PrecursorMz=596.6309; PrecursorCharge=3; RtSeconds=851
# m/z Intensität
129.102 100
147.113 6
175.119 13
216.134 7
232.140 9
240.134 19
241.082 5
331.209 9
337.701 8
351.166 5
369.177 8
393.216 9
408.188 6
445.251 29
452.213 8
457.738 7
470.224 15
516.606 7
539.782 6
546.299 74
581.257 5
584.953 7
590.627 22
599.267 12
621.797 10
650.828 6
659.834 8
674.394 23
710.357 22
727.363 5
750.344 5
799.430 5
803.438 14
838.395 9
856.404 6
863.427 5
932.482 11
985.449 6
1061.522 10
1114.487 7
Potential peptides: {"[-17.0265]-QEKTEKEEEKTNVGR": 0.99}
PTMs: cyclisation to pyroglutamate on the N-terminus | Theoretical neutral mass: 1786.8697 Da | Mass error: +0.6 ppm | Matched intensity: 70% | Bond coverage: 13 of 14 | From protein: Remodeling and spacing factor 1 (RSF1, Q96T23) | Residues: 759-773 | Species: Homo sapiens | Neutral mass: 1786.871 Da
Interpreted peaks: 175.119 -> y1; 232.140 -> y2; 331.209 -> y3; 445.251 -> y4; 546.299 -> y5; 674.394 -> y6; 337.701 -> y6^2+; 803.438 -> y7; 932.482 -> y8; 1061.522 -> y9; 659.834 -> y11^2+; 710.357 -> y12^2+; 516.606 -> y13^3+; 241.082 -> b2; 369.177 -> b3; 470.224 -> b4; 599.267 -> b5; 727.363 -> b6; 856.404 -> b7; 985.449 -> b8; 1114.487 -> b9; 621.797 -> b10^2+; 393.216 -> y7-H2O^2+; 457.738 -> y8-H2O^2+; 650.828 -> y11-H2O^2+; 351.166 -> b3-H2O; 452.213 -> b4-H2O; 581.257 -> b5-H2O; 838.395 -> b7-H2O; 590.627 -> p-H2O^3+

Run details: This sample is of Homo sapiens origin. Sample details: clinical group: histologically normal; time: fetal; material: gut; extract: basic reversed-phase peptide fractionation; method: basic reversed-phase fractionation, LTQ Orbitrap Elite; fraction: 13. The digest was prepared with trypsin. The fragments were produced by HCD.